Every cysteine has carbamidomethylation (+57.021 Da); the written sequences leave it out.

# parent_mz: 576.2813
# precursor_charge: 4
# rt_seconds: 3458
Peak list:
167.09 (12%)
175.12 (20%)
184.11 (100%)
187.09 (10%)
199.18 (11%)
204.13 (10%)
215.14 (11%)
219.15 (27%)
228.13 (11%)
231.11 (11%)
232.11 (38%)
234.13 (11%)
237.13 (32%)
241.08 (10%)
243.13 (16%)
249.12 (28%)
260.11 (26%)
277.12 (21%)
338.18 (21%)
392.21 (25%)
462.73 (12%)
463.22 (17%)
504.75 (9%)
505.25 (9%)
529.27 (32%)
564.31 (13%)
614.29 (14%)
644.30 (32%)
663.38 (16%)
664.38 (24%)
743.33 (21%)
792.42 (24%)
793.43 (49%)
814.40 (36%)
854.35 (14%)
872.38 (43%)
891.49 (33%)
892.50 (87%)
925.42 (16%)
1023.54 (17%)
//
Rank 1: VHTFEEEIEFVQGLN[+0.9840]HSTGK
Certainty: high
Also possible: none in contention
Monoisotopic mass: 2301.0913 Da
Explained intensity: 31%
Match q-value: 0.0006
Source protein: Glycerophosphodiester phosphodiesterase, periplasmic (glpQ, P09394)
Order not fixed by the main ion series: V1-H2, F4-E5, I8-Q12, G13-L14, S17-T18, G19-K20
Peaks accounted for:
  204.13 y2+
  392.21 y4+
  529.27 y5+
  644.30 y6+
  814.40 y8+
  237.13 b2+
  338.18 b3+
  614.29 b5+
  743.33 b6+
  872.38 b7+
  462.73 y9-H2O++
  463.22 y9-NH3++
  234.13 b4-H2O++

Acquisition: The sample analysed here came from Escherichia coli. Digestion of the proteins employed trypsin. Recorded with HCD fragmentation (instrument: Q Exactive).